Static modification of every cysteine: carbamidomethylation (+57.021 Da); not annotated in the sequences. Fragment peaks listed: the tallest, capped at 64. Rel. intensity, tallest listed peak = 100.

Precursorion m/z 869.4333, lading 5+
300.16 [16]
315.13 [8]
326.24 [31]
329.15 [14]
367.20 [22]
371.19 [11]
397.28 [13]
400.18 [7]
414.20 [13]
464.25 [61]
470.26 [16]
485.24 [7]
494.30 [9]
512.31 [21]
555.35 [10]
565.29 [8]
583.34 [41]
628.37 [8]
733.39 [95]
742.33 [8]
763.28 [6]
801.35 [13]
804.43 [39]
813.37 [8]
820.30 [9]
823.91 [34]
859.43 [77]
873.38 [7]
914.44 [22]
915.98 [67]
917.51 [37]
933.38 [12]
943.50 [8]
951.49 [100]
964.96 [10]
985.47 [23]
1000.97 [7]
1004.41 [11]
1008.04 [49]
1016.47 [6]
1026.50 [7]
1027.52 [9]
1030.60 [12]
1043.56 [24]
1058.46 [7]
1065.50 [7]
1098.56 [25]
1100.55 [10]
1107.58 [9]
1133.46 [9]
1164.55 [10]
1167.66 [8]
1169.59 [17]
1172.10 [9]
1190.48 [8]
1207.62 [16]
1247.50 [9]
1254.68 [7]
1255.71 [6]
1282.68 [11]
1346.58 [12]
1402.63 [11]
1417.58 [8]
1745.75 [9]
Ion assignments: -
Call: none found
Observed mass: 4342.130 Da

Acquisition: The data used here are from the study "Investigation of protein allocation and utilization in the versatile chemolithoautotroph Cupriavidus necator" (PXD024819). The sample comes from Cupriavidus necator H16. Experimental condition: strain: H16 (DSM 428); genome: GCA_000009285.2; material: whole cells; setting: chemostat steady state; medium: minimal medium, ammonium limitation (fructose carbon source); dilution rate: 0.20 per hour. Peptides were generated by digestion with trypsin. Measured on Q Exactive HF (HCD).